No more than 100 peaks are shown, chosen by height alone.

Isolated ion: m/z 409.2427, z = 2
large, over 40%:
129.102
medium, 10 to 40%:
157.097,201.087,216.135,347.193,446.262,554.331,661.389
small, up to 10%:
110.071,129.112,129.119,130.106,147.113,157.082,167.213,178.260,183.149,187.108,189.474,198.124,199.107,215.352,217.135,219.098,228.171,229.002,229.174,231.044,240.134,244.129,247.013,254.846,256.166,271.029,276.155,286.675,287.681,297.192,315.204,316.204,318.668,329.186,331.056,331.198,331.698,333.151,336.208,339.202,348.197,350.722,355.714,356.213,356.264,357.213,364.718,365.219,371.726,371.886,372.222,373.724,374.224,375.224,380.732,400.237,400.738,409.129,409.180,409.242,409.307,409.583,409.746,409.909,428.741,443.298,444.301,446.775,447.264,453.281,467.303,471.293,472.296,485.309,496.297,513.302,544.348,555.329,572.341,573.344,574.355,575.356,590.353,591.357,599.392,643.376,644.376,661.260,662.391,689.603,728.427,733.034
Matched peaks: y2 +EA (219.098), y3 +K (347.193), y4 +V (446.262), y5 +K (574.355), y5(2+) (287.681), y6 +S (661.389), y6(2+) (331.198), y7(2+) +V (380.732), b2 +GV (157.097), b3 +S (244.129), b4 +K (372.222), b5 +V (471.293), b6 +K (599.392), b7 +E (728.427), b7(2+) (364.718), y2-H2O (201.087), y3-H2O (329.186), y6-H2O (643.376), y7-H2O(2+) (371.726), b5-H2O (453.281), b7-H2O(2+) (355.714), a2 (129.102), a3 (216.135), a5 (443.298), precursor-H2O(2+) (400.237), precursor(2+) (409.242), VS internal (187.108), KV internal (228.171), VSK-H2O internal (297.192), VSK internal (315.204), VKE-H2O internal (339.202), KVK internal (356.264), VKE internal (357.213), KVKE internal (485.309), a2 M+1 (130.106), KV internal M+1 (229.174), VSK internal M+1 (316.204), y6(2+) M+1 (331.698), y3 M+1 (348.197), b7-H2O(2+) M+1 (356.213), b7(2+) M+1 (365.219), precursor-H2O(2+) M+1 (400.738), precursor(2+) M+1 (409.746), a5 M+1 (444.301), y4 M+1 (447.264), b5 M+1 (472.296), y5 M+1 (575.356), y6-H2O M+1 (644.376), y6 M+1 (662.391)
Proposed peptide: GVSKVKEA (99%)
Mass error: +0.4 ppm
Matched intensity: 76%
Measured neutral mass: 816.471 Da

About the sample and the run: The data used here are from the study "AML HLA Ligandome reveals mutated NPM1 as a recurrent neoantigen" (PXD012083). The sample is from Homo sapiens. Recorded for this sample: clinical group: acute myeloid leukemia; extract: HLA-bound peptides (immunoprecipitation). Protease digestion: not performed. Peptide fragmentation: HCD.